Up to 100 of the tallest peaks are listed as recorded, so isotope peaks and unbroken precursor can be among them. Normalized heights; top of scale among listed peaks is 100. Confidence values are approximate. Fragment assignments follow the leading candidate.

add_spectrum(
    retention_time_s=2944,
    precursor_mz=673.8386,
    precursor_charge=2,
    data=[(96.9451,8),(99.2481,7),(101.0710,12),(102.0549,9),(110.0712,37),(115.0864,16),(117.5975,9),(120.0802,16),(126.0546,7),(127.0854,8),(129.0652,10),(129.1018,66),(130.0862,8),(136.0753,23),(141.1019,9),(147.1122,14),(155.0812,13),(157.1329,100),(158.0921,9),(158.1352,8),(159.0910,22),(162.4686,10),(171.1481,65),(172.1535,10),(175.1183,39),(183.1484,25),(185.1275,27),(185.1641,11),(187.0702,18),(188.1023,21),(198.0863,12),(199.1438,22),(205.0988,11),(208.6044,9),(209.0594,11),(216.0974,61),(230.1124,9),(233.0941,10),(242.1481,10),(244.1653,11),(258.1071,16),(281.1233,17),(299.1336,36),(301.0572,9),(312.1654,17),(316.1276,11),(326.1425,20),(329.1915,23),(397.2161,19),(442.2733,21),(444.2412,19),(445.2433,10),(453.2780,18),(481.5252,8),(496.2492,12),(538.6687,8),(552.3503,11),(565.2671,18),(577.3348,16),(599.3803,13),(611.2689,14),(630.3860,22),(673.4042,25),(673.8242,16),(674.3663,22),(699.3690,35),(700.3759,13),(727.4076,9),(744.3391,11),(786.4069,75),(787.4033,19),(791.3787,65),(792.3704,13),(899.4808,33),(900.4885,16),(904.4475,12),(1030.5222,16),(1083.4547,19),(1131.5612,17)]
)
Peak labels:
102.0549 → imm E
158.0921 → y1-NH3
175.1183 → y1
188.1023 → a2
198.0863 → b2-H2O
216.0974 → b2
258.1071 → int(GAE)
299.1336 → b3-H2O
312.1654 → y3-NH3
329.1915 → y3
442.2733 → y4
699.3690 → y7
700.3759 → y7 iso1
786.4069 → y8
787.4033 → y8 iso1
899.4808 → y9
900.4885 → y9 iso1
1030.5222 → y10
1131.5612 → y11
Top candidate: NTTMLSGAELPGR
Assignment confidence: 99%
Other candidates: -
Chemical formula: C55H95N17O20S
Precursor mass error: -2.5 ppm
Matched intensity: 31%
Cleavages seen: 8 of 12
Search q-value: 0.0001
From protein: DUF255 domain-containing protein (NITMOv2_2100, A0A0K2GD45)
Organism: Nitrospira moscoviensis

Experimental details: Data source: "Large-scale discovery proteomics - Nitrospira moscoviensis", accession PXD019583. Species sampled: Nitrospira moscoviensis. Experimental condition: run type: fraction series; strain: M-1; genome: NZ_CP011801.1; material: cells; medium: NOB mineral salts medium with nitrite; setting: membrane bioreactor, steady state; extract: soluble protein fraction, high pH reversed-phase fractionated; fraction: high pH fraction 4. Protease: trypsin. Instrument = Q Exactive.